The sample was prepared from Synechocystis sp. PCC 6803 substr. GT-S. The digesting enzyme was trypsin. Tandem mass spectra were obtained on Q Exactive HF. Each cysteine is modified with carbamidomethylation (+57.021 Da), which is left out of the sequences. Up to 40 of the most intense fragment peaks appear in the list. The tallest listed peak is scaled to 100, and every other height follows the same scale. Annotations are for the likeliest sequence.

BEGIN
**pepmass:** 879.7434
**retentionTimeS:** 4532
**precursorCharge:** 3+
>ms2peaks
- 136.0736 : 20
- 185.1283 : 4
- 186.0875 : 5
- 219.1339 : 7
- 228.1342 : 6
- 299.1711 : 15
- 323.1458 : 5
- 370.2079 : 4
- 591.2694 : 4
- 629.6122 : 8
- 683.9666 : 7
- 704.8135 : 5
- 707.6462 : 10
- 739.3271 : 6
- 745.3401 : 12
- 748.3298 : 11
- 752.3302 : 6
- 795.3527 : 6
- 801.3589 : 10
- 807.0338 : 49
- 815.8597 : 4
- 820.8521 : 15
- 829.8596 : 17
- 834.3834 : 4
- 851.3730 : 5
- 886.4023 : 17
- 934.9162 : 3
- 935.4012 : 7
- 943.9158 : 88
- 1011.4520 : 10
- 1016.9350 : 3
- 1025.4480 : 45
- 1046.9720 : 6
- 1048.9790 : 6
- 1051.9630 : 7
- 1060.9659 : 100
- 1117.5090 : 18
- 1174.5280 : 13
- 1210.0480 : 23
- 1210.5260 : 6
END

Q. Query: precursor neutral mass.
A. 2636.208 Da, from (m/z − 1.00728) × 3.

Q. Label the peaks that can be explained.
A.
b20²⁺: 1060.9659
b18²⁺: 943.9158
b19²⁺: 1025.4480
b23²⁺: 1210.0480
imm. Y: 136.0736
b21²⁺: 1117.5090
b16²⁺: 829.8596
b17²⁺: 886.4023
b16-H2O²⁺: 820.8521
int AIN: 299.1711
b22²⁺: 1174.5280
b15²⁺: 748.3298
b18-NH3²⁺: 935.4012
y2: 219.1339
b20-H2O²⁺: 1051.9630
b8: 752.3302
int IN: 228.1342
b15-H2O²⁺: 739.3271
b14²⁺: 704.8135
b3: 323.1458
b2: 186.0875
int AI: 185.1283
int AINA: 370.2079
b19-NH3²⁺: 1016.9350
b18-H2O²⁺: 934.9162

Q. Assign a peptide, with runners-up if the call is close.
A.
- ANHGLSGDARDEANSYLDYAINALS | very high

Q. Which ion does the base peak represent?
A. The signal at m/z 1060.9659 corresponds to b20²⁺, namely the first 20 residues (ANHGLSGDARDEANSYLDYA), charge 2+.